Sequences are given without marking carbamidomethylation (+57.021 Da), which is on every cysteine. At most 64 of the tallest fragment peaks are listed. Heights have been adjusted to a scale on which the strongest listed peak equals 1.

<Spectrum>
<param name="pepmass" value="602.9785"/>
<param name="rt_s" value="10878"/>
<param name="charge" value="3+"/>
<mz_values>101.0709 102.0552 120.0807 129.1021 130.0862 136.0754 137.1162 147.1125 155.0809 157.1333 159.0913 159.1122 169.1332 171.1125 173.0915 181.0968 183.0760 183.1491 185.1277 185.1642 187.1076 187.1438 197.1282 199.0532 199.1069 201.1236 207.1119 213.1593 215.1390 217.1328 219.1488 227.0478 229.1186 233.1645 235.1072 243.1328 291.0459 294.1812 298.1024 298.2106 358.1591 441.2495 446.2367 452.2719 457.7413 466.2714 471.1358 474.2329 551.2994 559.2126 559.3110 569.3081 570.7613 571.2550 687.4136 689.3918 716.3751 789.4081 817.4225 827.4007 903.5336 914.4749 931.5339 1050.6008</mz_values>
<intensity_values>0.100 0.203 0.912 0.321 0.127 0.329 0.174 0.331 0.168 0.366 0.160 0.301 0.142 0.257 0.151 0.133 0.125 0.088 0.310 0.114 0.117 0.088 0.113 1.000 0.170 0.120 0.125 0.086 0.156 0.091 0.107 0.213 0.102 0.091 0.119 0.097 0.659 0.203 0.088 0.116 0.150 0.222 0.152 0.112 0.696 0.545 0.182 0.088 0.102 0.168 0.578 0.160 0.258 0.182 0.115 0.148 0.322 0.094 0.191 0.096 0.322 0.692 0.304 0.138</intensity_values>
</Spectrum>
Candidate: EAN(deam)NFLWPFKLSSPR
Match confidence: moderate, 65%
Could also be: EANN(deam)FLWPFKLSSPR - very weak, 20%
The fragments leave the site open.
Precursor neutral mass: 1805.914 Da
Annotated peaks for the leading candidate:
y_4: 446.2367
y_5: 559.3110
y_6: 687.4136
y_8: 931.5339
y_8 2+: 466.2714
y_11 2+: 689.3918
b_2-H2O: 183.0760
b_3-H2O: 298.1024
b_5-H2O: 559.2126
a_1: 102.0552
a_2: 173.0915
F immonium: 120.0807
W immonium: 159.0913

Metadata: The analysed material came from Homo sapiens. Recorded for this sample: material: prostate tissue (FFPE radical prostatectomy); extract: whole cell protein extract, SAX fractionated; method: Super-SILAC spike-in reference, Q Exactive. The sample was digested using trypsin. Peptides were fragmented with HCD.